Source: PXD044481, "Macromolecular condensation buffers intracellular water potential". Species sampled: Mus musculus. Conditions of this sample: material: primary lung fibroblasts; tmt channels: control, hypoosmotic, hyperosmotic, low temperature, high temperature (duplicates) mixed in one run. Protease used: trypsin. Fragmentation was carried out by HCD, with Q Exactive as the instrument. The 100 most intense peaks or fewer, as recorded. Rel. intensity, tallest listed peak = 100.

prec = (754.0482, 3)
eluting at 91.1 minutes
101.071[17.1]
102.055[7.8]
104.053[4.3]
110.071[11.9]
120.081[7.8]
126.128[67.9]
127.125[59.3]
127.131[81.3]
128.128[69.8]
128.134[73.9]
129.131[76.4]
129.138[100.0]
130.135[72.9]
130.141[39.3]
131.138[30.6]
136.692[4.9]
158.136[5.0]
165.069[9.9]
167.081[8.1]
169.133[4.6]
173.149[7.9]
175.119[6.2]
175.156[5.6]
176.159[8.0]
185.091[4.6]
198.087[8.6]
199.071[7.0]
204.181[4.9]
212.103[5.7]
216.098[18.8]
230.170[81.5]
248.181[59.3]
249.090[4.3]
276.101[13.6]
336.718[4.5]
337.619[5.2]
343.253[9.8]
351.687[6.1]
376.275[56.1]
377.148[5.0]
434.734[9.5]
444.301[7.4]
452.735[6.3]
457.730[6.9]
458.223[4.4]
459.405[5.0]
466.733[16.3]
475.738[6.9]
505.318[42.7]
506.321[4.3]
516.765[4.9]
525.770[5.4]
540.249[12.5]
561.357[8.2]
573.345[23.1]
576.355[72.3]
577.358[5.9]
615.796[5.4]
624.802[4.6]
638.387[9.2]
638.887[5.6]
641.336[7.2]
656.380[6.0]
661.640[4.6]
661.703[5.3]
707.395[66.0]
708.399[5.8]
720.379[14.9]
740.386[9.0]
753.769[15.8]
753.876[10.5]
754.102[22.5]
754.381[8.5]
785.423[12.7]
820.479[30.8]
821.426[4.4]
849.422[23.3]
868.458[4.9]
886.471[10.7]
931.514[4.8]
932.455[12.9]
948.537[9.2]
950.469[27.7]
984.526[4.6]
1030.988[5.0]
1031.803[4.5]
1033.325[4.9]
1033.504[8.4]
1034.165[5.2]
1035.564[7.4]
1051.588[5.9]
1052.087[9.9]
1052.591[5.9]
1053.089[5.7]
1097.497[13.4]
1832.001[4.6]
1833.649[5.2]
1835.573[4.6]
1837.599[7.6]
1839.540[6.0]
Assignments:
* 376.275 = y1 +K[+229.1629]
* 505.318 = y2 +E
* 576.355 = y3 +A
* 707.395 = y4 +M
* 820.479 = y5 +L
* 948.537 = y6 +Q
* 1035.564 = y7 +S
* 343.253 = b1 +[+229.1629]-L
* 444.301 = b2 +T
* 573.345 = b3 +E
* 720.379 = b4 +M[+15.9949]
* 849.422 = b5 +E
* 950.469 = b6 +T
* 1097.497 = b7 +M[+15.9949]
* 931.514 = y6-NH3
* 656.380 = b4-CH4SO
* 785.423 = b5-CH4SO
* 886.471 = b6-CH4SO
* 932.455 = b6-H2O
* 1033.504 = b7-CH4SO
* 821.426 = a5
* 377.148 = internal TM[+15.9949]Q
* 101.071 = immonium Q
* 102.055 = immonium E
* 104.053 = immonium M
* 230.170 = intact tag
* 126.128 = reporter ion
* 127.125 = reporter ion
* 127.131 = reporter ion
* 128.128 = reporter ion
* 128.134 = reporter ion
* 129.131 = reporter ion
* 129.138 = reporter ion
* 130.135 = reporter ion
* 130.141 = reporter ion
* 131.138 = reporter ion
* 506.321 = y2 13C
* 577.358 = y3 13C
* 708.399 = y4 13C
Possible identities:
* [+229.1629]-LTEM[+15.9949]ETM[+15.9949]QSQLMAEK[+229.1629]	99%
Formula: C88[13C]8H164N20[15N]2O33S3; Calculated monoisotopic mass: 2259.1202 Da; Mass error: +1.1 ppm; Share of listed intensity explained: 72%; Bonds covered: 14 of 14; From protein: Myosin-9 (Myh9, Q8VDD5); Protein's organism: Mus musculus; Precursor neutral mass: 2259.123 Da